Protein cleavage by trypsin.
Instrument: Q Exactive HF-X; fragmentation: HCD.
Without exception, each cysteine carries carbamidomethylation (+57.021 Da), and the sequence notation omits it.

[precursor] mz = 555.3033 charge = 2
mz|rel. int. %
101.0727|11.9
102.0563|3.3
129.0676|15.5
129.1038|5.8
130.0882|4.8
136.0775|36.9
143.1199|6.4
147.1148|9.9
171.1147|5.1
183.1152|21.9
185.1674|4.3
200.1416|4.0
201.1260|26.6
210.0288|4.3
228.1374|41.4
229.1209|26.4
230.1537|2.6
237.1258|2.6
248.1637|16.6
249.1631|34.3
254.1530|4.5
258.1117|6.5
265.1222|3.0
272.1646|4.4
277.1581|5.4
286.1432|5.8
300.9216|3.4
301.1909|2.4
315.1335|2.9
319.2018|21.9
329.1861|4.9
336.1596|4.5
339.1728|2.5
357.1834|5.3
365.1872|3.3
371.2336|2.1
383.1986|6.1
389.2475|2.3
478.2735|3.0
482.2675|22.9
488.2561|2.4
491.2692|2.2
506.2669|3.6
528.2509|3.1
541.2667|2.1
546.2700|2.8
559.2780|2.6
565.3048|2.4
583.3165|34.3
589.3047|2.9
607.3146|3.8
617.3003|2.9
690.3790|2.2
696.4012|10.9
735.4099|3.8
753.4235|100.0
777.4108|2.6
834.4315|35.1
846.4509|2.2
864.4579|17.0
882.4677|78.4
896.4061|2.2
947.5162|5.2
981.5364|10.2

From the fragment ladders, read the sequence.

Precursor neutral mass is 1108.592 Da (m/z 555.3033, charge state 2+).

y-ion series, C-terminus onward, starting at 19.018 (water plus a proton):
y1 147.1148: +128.0970 = K
y2 248.1637: +101.0489 = T
y3 319.2018: +71.0381 = A
y4 482.2675: +163.0657 = Y
y5 583.3165: +101.0490 = T
y6 696.4012: +113.0847 = L/I
y7 753.4235: +57.0223 = G
y8 882.4677: +129.0442 = E
y9 981.5364: +99.0687 = V
How far from the last y ion to MH+? 128.06 = a mass that would fit Q, or A + G

b-ion series, N-terminus onward, starting at 1.007 (a proton):
b? 129.0676: +128.0603 = a mass that would fit Q, or A + G
b? 228.1374: +99.0698 = V
b? 357.1834: +129.0460 = E

Combined: [gap 128.0603]VEGLTYATK. These steps give only the mass of each gap. Any L could be I.

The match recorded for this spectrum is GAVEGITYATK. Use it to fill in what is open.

The gap of 128.0603 is GA, calculated 128.059.
The whole peptide comes to 1108.576 Da, against 1108.592 measured.

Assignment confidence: very strong, 99%
Annotated peaks:
m/z 101.0727: a2
m/z 102.0563: E immonium
m/z 129.0676: b2
m/z 129.1038: y1-18
m/z 130.0882: y1-17
m/z 136.0775: Y immonium
m/z 143.1199: internal AV-28
m/z 147.1148: y1
m/z 171.1147: internal AV
m/z 200.1416: a3
m/z 201.1260: internal VE-28
m/z 228.1374: b3
m/z 229.1209: internal VE
m/z 230.1537: y2-18
m/z 237.1258: internal TY-28
m/z 248.1637: y2
m/z 254.1530: internal GIT-18
m/z 265.1222: internal TY
m/z 272.1646: internal GIT
m/z 286.1432: internal VEG
m/z 301.1909: y3-18
m/z 319.2018: y3
m/z 329.1861: a4
m/z 336.1596: internal TYA
m/z 339.1728: b4-18
m/z 357.1834: b4
m/z 482.2675: y4
m/z 491.2692: y9^2
m/z 565.3048: y5-18
m/z 583.3165: y5
m/z 696.4012: y6
m/z 735.4099: y7-18
m/z 753.4235: y7
m/z 864.4579: y8-18
m/z 882.4677: y8
m/z 981.5364: y9
Likely also present: YLGSETALEK, 2+, precursor 555.79. Ions: b2 277.1581, y3 389.2475, y6 690.3790, y7 777.4108, y8 834.4315, y9 947.5162